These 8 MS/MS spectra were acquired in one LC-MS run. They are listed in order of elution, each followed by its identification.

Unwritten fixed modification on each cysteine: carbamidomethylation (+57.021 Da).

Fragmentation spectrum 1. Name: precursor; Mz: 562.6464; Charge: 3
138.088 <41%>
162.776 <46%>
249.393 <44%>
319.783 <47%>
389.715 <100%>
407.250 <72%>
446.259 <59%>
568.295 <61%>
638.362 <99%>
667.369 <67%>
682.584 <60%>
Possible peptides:
* RIHLEEIQVQHQR (confidence 0.90)
Order not shown by the fragments: R1-H3, L4-E6, Q10-R13
What each peak is:
138.088 <41%> unassigned
162.776 <46%> unassigned
249.393 <44%> unassigned
319.783 <47%> unassigned
389.715 <100%> b6²⁺
407.250 <72%> b3
446.259 <59%> b7²⁺
568.295 <61%> y4
638.362 <99%> unassigned
667.369 <67%> y5
682.584 <60%> unassigned

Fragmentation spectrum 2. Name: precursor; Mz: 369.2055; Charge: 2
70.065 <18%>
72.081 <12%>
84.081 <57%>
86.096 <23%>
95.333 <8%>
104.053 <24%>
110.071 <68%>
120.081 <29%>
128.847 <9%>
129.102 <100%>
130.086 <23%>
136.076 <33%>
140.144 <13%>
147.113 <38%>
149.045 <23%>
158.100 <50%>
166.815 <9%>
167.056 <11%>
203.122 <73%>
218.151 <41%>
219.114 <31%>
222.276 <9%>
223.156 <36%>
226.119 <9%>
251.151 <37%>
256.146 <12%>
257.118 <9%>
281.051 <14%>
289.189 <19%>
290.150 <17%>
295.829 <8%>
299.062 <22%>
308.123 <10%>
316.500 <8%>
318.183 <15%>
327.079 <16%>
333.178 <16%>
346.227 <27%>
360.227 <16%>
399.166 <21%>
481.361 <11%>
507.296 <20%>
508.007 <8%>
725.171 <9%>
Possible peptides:
* MVFAAAK (confidence 0.99)
Order not shown by the fragments: M1-V2
What each peak is:
70.065 <18%> unassigned
72.081 <12%> immonium V
84.081 <57%> immonium K-NH3
86.096 <23%> unassigned
95.333 <8%> unassigned
104.053 <24%> immonium M
110.071 <68%> unassigned
120.081 <29%> immonium F
128.847 <9%> unassigned
129.102 <100%> y1-H2O
130.086 <23%> y1-NH3
136.076 <33%> unassigned
140.144 <13%> unassigned
147.113 <38%> y1
149.045 <23%> unassigned
158.100 <50%> unassigned
166.815 <9%> unassigned
167.056 <11%> unassigned
203.122 <73%> a2
218.151 <41%> y2
219.114 <31%> unassigned
222.276 <9%> unassigned
223.156 <36%> unassigned
226.119 <9%> unassigned
251.151 <37%> unassigned
256.146 <12%> unassigned
257.118 <9%> unassigned
281.051 <14%> unassigned
289.189 <19%> y3
290.150 <17%> internal FAA
295.829 <8%> unassigned
299.062 <22%> unassigned
308.123 <10%> unassigned
316.500 <8%> unassigned
318.183 <15%> internal VFA
327.079 <16%> unassigned
333.178 <16%> unassigned
346.227 <27%> unassigned
360.227 <16%> y4
399.166 <21%> unassigned
481.361 <11%> unassigned
507.296 <20%> y5
508.007 <8%> unassigned
725.171 <9%> unassigned

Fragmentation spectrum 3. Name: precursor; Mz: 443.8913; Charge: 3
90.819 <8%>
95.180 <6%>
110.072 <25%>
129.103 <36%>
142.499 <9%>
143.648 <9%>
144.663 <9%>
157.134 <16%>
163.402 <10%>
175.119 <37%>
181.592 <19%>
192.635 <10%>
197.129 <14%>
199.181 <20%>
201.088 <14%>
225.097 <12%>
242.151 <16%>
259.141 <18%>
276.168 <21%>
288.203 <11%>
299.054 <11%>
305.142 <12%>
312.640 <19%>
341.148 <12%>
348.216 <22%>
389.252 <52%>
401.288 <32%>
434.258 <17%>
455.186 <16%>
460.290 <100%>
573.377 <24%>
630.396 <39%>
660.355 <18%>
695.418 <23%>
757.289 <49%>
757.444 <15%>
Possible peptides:
* STEHNMGLALTR (confidence 0.99)
Order not shown by the fragments: S1-H4, N5-M6
What each peak is:
90.819 <8%> unassigned
95.180 <6%> unassigned
110.072 <25%> immonium H
129.103 <36%> unassigned
142.499 <9%> unassigned
143.648 <9%> unassigned
144.663 <9%> unassigned
157.134 <16%> unassigned
163.402 <10%> unassigned
175.119 <37%> y1
181.592 <19%> unassigned
192.635 <10%> unassigned
197.129 <14%> unassigned
199.181 <20%> unassigned
201.088 <14%> unassigned
225.097 <12%> unassigned
242.151 <16%> internal GLA
259.141 <18%> y2-NH3
276.168 <21%> y2
288.203 <11%> unassigned
299.054 <11%> unassigned
305.142 <12%> unassigned
312.640 <19%> unassigned
341.148 <12%> unassigned
348.216 <22%> unassigned
389.252 <52%> y3
401.288 <32%> unassigned
434.258 <17%> unassigned
455.186 <16%> b4
460.290 <100%> y4
573.377 <24%> y5
630.396 <39%> y6
660.355 <18%> unassigned
695.418 <23%> unassigned
757.289 <49%> b7
757.444 <15%> unassigned

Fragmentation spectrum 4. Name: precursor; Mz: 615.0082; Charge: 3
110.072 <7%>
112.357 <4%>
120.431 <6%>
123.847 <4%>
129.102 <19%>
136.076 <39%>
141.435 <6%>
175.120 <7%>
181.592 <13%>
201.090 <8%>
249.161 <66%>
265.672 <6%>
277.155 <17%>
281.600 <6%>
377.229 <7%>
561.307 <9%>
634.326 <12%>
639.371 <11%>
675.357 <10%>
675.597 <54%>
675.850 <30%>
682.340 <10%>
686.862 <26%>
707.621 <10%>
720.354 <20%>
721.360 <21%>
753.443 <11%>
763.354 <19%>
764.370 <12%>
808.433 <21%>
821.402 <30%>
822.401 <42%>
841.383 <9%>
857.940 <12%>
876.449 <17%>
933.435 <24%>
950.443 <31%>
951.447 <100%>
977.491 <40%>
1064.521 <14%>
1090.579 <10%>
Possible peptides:
* KVFIQHITLSDEERK (confidence 0.90)
Order not shown by the fragments: K1-V2, F3-H6, S10-D11, E12-K15
What each peak is:
110.072 <7%> immonium H
112.357 <4%> unassigned
120.431 <6%> unassigned
123.847 <4%> unassigned
129.102 <19%> y1-H2O
136.076 <39%> unassigned
141.435 <6%> unassigned
175.120 <7%> unassigned
181.592 <13%> unassigned
201.090 <8%> unassigned
249.161 <66%> unassigned
265.672 <6%> unassigned
277.155 <17%> unassigned
281.600 <6%> unassigned
377.229 <7%> b6²⁺
561.307 <9%> y4
634.326 <12%> unassigned
639.371 <11%> unassigned
675.357 <10%> unassigned
675.597 <54%> unassigned
675.850 <30%> unassigned
682.340 <10%> unassigned
686.862 <26%> unassigned
707.621 <10%> unassigned
720.354 <20%> unassigned
721.360 <21%> unassigned
753.443 <11%> b6
763.354 <19%> y6
764.370 <12%> unassigned
808.433 <21%> y13²⁺
821.402 <30%> unassigned
822.401 <42%> unassigned
841.383 <9%> unassigned
857.940 <12%> unassigned
876.449 <17%> y7
933.435 <24%> unassigned
950.443 <31%> unassigned
951.447 <100%> unassigned
977.491 <40%> y8
1064.521 <14%> unassigned
1090.579 <10%> y9

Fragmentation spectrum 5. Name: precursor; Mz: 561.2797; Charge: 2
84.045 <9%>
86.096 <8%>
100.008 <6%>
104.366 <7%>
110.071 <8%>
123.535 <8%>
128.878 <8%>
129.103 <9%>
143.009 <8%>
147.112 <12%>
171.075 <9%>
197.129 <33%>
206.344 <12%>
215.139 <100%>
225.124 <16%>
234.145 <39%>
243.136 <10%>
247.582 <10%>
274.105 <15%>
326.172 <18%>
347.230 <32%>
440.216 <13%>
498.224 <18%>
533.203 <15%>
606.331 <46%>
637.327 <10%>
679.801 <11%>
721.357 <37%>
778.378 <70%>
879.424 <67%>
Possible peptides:
* ELTGDMQLSK (confidence 0.99)
Order not shown by the fragments: E1-L2, M6-Q7
What each peak is:
84.045 <9%> immonium E-H2O
86.096 <8%> immonium L/I
100.008 <6%> unassigned
104.366 <7%> unassigned
110.071 <8%> unassigned
123.535 <8%> unassigned
128.878 <8%> unassigned
129.103 <9%> y1-H2O
143.009 <8%> unassigned
147.112 <12%> y1
171.075 <9%> unassigned
197.129 <33%> unassigned
206.344 <12%> unassigned
215.139 <100%> a2
225.124 <16%> b2-H2O
234.145 <39%> y2
243.136 <10%> b2
247.582 <10%> unassigned
274.105 <15%> internal TGD
326.172 <18%> b3-H2O
347.230 <32%> y3
440.216 <13%> y8²⁺
498.224 <18%> b5-H2O
533.203 <15%> unassigned
606.331 <46%> y5
637.327 <10%> unassigned
679.801 <11%> unassigned
721.357 <37%> y6
778.378 <70%> y7
879.424 <67%> y8

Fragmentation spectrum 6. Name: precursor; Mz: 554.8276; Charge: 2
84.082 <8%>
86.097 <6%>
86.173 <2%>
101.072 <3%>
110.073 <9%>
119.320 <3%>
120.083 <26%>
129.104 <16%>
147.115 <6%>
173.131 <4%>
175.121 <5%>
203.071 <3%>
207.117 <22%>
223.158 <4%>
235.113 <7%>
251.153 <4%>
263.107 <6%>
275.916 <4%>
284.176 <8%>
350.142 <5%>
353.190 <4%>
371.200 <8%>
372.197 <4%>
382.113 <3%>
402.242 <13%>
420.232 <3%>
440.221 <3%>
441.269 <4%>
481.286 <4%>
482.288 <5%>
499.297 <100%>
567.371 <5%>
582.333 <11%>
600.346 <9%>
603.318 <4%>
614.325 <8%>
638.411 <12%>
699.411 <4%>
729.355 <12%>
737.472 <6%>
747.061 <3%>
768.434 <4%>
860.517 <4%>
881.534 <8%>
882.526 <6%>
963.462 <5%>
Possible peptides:
* AGVGSVAGIIHK (confidence 0.90)
Order not shown by the fragments: A1-V3, G4-S5, G8-I10
What each peak is:
84.082 <8%> immonium K-NH3
86.097 <6%> immonium L/I
86.173 <2%> unassigned
101.072 <3%> a2
110.073 <9%> immonium H
119.320 <3%> unassigned
120.083 <26%> unassigned
129.104 <16%> y1-H2O
147.115 <6%> y1
173.131 <4%> unassigned
175.121 <5%> unassigned
203.071 <3%> unassigned
207.117 <22%> unassigned
223.158 <4%> unassigned
235.113 <7%> unassigned
251.153 <4%> unassigned
263.107 <6%> unassigned
275.916 <4%> unassigned
284.176 <8%> y2
350.142 <5%> unassigned
353.190 <4%> unassigned
371.200 <8%> unassigned
372.197 <4%> b5
382.113 <3%> unassigned
402.242 <13%> unassigned
420.232 <3%> unassigned
440.221 <3%> unassigned
441.269 <4%> y9²⁺
481.286 <4%> unassigned
482.288 <5%> y10-NH3²⁺
499.297 <100%> unassigned
567.371 <5%> y5
582.333 <11%> unassigned
600.346 <9%> unassigned
603.318 <4%> unassigned
614.325 <8%> unassigned
638.411 <12%> y6
699.411 <4%> unassigned
729.355 <12%> unassigned
737.472 <6%> y7
747.061 <3%> unassigned
768.434 <4%> unassigned
860.517 <4%> unassigned
881.534 <8%> y9
882.526 <6%> unassigned
963.462 <5%> unassigned
Further peaks fit a co-eluting peptide: LKGEATVSFDDPPSAK/3 at m/z 554.62, with 402.242 y4, 499.297 b5, 600.346 b6, 614.325 y6, 699.411 b7, 729.355 y7, 963.462 y9

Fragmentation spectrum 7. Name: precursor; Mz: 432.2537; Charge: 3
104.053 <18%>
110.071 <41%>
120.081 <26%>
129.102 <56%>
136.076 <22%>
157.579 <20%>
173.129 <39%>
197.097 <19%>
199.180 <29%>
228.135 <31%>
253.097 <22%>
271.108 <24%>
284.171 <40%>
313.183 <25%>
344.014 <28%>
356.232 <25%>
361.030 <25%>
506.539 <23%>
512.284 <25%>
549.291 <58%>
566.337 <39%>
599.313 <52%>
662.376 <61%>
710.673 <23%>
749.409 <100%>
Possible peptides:
* KLNINISLDHK (confidence 0.90)
Order not shown by the fragments: K1-N3, I4-I6, L8-D9, H10-K11
What each peak is:
104.053 <18%> unassigned
110.071 <41%> immonium H
120.081 <26%> unassigned
129.102 <56%> y1-H2O
136.076 <22%> unassigned
157.579 <20%> unassigned
173.129 <39%> unassigned
197.097 <19%> unassigned
199.180 <29%> unassigned
228.135 <31%> unassigned
253.097 <22%> unassigned
271.108 <24%> unassigned
284.171 <40%> y2
313.183 <25%> unassigned
344.014 <28%> unassigned
356.232 <25%> b3
361.030 <25%> unassigned
506.539 <23%> unassigned
512.284 <25%> y4
549.291 <58%> unassigned
566.337 <39%> b5-NH3
599.313 <52%> y5
662.376 <61%> unassigned
710.673 <23%> unassigned
749.409 <100%> unassigned

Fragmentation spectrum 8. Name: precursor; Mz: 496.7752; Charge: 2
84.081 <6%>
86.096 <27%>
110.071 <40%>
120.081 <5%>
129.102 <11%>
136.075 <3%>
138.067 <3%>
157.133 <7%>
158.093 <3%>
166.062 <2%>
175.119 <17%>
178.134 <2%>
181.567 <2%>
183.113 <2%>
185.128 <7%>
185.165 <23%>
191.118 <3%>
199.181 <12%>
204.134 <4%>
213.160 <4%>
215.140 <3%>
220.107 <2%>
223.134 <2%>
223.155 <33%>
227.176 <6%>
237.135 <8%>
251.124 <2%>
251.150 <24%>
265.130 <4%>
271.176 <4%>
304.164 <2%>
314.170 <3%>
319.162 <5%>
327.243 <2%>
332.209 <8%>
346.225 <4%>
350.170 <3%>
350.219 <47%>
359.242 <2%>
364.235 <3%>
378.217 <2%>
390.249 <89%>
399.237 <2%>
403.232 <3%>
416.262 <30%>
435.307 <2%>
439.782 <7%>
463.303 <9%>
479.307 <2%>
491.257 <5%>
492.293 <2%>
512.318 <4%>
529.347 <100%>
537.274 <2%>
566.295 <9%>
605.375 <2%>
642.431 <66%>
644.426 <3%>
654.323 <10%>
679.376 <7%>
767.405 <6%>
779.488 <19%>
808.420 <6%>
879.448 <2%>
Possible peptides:
* LAELYVER (confidence 0.90)
Order not shown by the fragments: none
What each peak is:
84.081 <6%> unassigned
86.096 <27%> immonium L/I
110.071 <40%> unassigned
120.081 <5%> unassigned
129.102 <11%> unassigned
136.075 <3%> immonium Y
138.067 <3%> unassigned
157.133 <7%> a2
158.093 <3%> y1-NH3
166.062 <2%> unassigned
175.119 <17%> y1
178.134 <2%> unassigned
181.567 <2%> unassigned
183.113 <2%> unassigned
185.128 <7%> b2
185.165 <23%> unassigned
191.118 <3%> unassigned
199.181 <12%> unassigned
204.134 <4%> unassigned
213.160 <4%> unassigned
215.140 <3%> unassigned
220.107 <2%> unassigned
223.134 <2%> unassigned
223.155 <33%> unassigned
227.176 <6%> unassigned
237.135 <8%> unassigned
251.124 <2%> unassigned
251.150 <24%> unassigned
265.130 <4%> unassigned
271.176 <4%> unassigned
304.164 <2%> y2
314.170 <3%> b3
319.162 <5%> unassigned
327.243 <2%> unassigned
332.209 <8%> unassigned
346.225 <4%> unassigned
350.170 <3%> unassigned
350.219 <47%> unassigned
359.242 <2%> unassigned
364.235 <3%> unassigned
378.217 <2%> unassigned
390.249 <89%> unassigned
399.237 <2%> unassigned
403.232 <3%> y3
416.262 <30%> unassigned
435.307 <2%> unassigned
439.782 <7%> unassigned
463.303 <9%> unassigned
479.307 <2%> unassigned
491.257 <5%> unassigned
492.293 <2%> unassigned
512.318 <4%> unassigned
529.347 <100%> unassigned
537.274 <2%> unassigned
566.295 <9%> y4
605.375 <2%> unassigned
642.431 <66%> unassigned
644.426 <3%> unassigned
654.323 <10%> unassigned
679.376 <7%> y5
767.405 <6%> unassigned
779.488 <19%> unassigned
808.420 <6%> y6
879.448 <2%> y7
Further peaks fit a co-eluting peptide: LVHIIGALR/2 at m/z 496.32, with 213.160 b2, 350.219 b3, 359.242 y3, 416.262 y4, 463.303 b4, 529.347 y5, 642.431 y6, 779.488 y7

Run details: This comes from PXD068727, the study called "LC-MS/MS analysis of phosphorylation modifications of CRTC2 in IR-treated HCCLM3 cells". The sample was obtained from Homo sapiens. Conditions of this sample: strain: HCCLM3; material: cells; treatment: ionizing irradiation; extract: CRTC2 pull-down, tryptic digest. The proteins underwent trypsin digestion. The instrument in this experiment was Orbitrap Eclipse; ions were fragmented by HCD.